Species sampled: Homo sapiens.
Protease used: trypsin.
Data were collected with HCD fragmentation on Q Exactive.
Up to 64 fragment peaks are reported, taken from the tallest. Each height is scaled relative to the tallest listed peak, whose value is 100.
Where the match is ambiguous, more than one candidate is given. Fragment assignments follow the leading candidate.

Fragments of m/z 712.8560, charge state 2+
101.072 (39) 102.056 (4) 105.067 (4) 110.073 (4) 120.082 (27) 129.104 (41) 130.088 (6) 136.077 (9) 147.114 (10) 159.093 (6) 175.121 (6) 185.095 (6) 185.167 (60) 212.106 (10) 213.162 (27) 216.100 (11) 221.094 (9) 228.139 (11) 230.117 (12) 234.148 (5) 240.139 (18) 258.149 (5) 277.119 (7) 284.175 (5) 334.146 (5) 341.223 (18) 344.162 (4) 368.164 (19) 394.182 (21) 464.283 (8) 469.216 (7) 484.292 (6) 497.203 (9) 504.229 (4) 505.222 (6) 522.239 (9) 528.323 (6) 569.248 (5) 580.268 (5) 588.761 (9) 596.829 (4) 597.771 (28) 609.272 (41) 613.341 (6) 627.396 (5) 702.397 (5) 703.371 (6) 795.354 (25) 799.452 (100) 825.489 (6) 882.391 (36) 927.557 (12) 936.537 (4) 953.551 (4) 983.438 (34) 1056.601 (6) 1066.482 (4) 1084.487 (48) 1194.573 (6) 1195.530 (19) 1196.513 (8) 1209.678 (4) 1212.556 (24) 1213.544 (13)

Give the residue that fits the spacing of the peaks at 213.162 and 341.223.
Observed 128.061, residue mass 128.059, matched to glutamine (Q).

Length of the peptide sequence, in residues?
12 residues.

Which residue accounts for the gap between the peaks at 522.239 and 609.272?
gap=87.033; residue=serine (S); residue mass=87.032

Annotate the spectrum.
101.072: immonium Q, 129.104: y1-H2O, 130.088: y1-NH3, 147.114: y1, 159.093: immonium W, 185.167: a2, 212.106: internal QT-H2O, 213.162: b2, 216.100: internal SQ, 228.139: internal VQ, 230.117: internal QT, 234.148: y2, 341.223: b3, 394.182: y3, 504.229: y4-H2O, 522.239: y4, 597.771: y10-H2O++, 609.272: y5, 795.354: y6, 882.391: y7, 983.438: y8, 1066.482: y9-H2O, 1084.487: y9, 1195.530: y10-NH3, 1212.556: y10

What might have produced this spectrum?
{"IVQTTSWSQC[Carbamidomethyl]SK": "very strong, 99%"}